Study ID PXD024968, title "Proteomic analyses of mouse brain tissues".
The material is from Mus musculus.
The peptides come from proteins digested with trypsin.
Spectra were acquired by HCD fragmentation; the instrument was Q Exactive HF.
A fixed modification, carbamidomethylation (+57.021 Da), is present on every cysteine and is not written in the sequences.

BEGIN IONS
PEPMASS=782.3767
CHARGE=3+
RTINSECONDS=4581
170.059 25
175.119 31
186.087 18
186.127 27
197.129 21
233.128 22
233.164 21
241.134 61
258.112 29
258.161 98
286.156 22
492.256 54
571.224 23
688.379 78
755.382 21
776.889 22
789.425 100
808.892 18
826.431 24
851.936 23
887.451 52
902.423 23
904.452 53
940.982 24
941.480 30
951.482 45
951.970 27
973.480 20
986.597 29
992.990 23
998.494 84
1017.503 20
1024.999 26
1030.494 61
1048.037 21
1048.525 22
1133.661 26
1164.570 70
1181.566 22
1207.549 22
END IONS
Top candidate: not identified
Neutral mass: 2344.108 Da